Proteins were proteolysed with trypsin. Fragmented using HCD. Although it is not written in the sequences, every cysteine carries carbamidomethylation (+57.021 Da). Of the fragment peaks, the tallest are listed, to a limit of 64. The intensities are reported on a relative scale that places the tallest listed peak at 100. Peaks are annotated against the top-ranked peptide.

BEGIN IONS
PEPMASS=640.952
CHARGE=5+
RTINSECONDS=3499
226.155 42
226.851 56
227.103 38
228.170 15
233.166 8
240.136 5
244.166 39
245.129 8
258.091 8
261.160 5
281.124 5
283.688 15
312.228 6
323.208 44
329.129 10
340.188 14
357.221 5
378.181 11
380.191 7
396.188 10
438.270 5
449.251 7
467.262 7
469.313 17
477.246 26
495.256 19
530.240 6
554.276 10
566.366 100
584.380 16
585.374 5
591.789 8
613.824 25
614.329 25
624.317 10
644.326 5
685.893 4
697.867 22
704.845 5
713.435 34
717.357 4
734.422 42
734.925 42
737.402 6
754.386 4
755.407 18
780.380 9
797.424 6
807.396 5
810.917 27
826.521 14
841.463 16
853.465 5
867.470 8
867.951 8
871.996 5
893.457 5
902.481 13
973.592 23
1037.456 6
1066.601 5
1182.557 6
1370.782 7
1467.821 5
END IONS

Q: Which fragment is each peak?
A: y2-H2O 226.16 | internal PE 227.10 | internal VK 228.17 | internal FI-CO 233.17 | y2 244.17 | internal FP 245.13 | internal PC 258.09 | internal FI 261.16 | y5 2+ 283.69 | b3 312.23 | internal PPK 323.21 | internal CPA 329.13 | internal PEL 340.19 | y6 2+ 357.22 | internal PGGPS 396.19 | y4 469.31 | internal PGGPSV 495.26 | internal PKCPA 554.28 | y5 566.37 | b6 584.38 | b11 2+ 613.82 | b11 2+ isotope 614.33 | y13 2+ 685.89 | b13 2+ 697.87 | y6 713.44 | y14 2+ 734.42 | y14 2+ isotope 734.93 | b15 2+ 810.92 | y7 826.52 | b8 841.46 | y8 973.59 | b10 1066.60 | y13 1370.78 | y14 1467.82

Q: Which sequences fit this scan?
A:
#1 IVVKGSPCPKCPAPELPGGPSVFIFPPKPK (confidence 99%)

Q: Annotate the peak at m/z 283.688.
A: At m/z 283.688 the ion is y5 2+, which denotes the last 5 residues (PPKPK), charge 2+.

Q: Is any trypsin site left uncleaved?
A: The chain stayed uncut after K4 and K10, which makes 2.